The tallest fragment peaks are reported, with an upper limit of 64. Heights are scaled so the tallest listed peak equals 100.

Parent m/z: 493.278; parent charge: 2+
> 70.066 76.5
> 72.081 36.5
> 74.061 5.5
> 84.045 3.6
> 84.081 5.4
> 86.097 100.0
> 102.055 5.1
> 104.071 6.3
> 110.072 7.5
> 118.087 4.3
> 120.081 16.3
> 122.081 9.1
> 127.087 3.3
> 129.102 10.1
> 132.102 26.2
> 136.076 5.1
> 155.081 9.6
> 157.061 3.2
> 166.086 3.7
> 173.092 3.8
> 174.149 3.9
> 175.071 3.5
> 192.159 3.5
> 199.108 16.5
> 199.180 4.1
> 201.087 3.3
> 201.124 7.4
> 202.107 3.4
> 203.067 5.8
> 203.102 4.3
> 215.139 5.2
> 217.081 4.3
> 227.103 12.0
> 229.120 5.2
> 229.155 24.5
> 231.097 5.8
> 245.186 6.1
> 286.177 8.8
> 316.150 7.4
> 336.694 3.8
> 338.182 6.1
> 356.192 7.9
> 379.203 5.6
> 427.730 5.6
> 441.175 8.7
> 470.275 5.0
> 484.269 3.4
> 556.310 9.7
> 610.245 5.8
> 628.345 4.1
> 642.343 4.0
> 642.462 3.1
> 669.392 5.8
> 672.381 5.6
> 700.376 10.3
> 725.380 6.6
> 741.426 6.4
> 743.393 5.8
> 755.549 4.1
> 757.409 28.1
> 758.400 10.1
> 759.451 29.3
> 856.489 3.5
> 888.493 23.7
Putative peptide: PEFRGLGPL - 99%
Elemental formula: C46H72N12O12 | Monoisotopic mass: 984.5393 Da | Matched intensity: 56% | Source protein: Coatomer subunit gamma-1 (COPG1, Q9Y678) | Protein's organism: Homo sapiens
Matched peaks:
> 70.066 76.5 <imm(P)>
> 72.081 36.5 <unassigned>
> 74.061 5.5 <unassigned>
> 84.045 3.6 <imm(E-H2O)>
> 84.081 5.4 <unassigned>
> 86.097 100.0 <imm(L/I)>
> 102.055 5.1 <imm(E)>
> 104.071 6.3 <unassigned>
> 110.072 7.5 <unassigned>
> 118.087 4.3 <unassigned>
> 120.081 16.3 <imm(F)>
> 122.081 9.1 <unassigned>
> 127.087 3.3 <internal-GP-CO>
> 129.102 10.1 <unassigned>
> 132.102 26.2 <y1>
> 136.076 5.1 <unassigned>
> 155.081 9.6 <internal-GP>
> 157.061 3.2 <unassigned>
> 166.086 3.7 <unassigned>
> 173.092 3.8 <unassigned>
> 174.149 3.9 <unassigned>
> 175.071 3.5 <unassigned>
> 192.159 3.5 <unassigned>
> 199.108 16.5 <a2>
> 199.180 4.1 <unassigned>
> 201.087 3.3 <unassigned>
> 201.124 7.4 <unassigned>
> 202.107 3.4 <unassigned>
> 203.067 5.8 <unassigned>
> 203.102 4.3 <unassigned>
> 215.139 5.2 <unassigned>
> 217.081 4.3 <unassigned>
> 227.103 12.0 <b2>
> 229.120 5.2 <unassigned>
> 229.155 24.5 <y2>
> 231.097 5.8 <unassigned>
> 245.186 6.1 <unassigned>
> 286.177 8.8 <y3>
> 316.150 7.4 <unassigned>
> 336.694 3.8 <unassigned>
> 338.182 6.1 <unassigned>
> 356.192 7.9 <unassigned>
> 379.203 5.6 <b7++>
> 427.730 5.6 <b8++>
> 441.175 8.7 <unassigned>
> 470.275 5.0 <unassigned>
> 484.269 3.4 <prec-H2O++>
> 556.310 9.7 <unassigned>
> 610.245 5.8 <unassigned>
> 628.345 4.1 <unassigned>
> 642.343 4.0 <unassigned>
> 642.462 3.1 <unassigned>
> 669.392 5.8 <unassigned>
> 672.381 5.6 <a6>
> 700.376 10.3 <b6>
> 725.380 6.6 <unassigned>
> 741.426 6.4 <unassigned>
> 743.393 5.8 <unassigned>
> 755.549 4.1 <unassigned>
> 757.409 28.1 <unassigned>
> 758.400 10.1 <unassigned>
> 759.451 29.3 <y7>
> 856.489 3.5 <unassigned>
> 888.493 23.7 <y8>

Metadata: The sample under study is from Homo sapiens. Sample conditions: strain: HMy2.C1R transfected with HLA-B*40:02; material: B lymphoblastoid cells; extract: HLA class I-bound peptides (W6/32 immunoaffinity, acid elution). Protease treatment was omitted before the peptides were measured. Acquisition details: instrument Q Exactive, fragmentation HCD.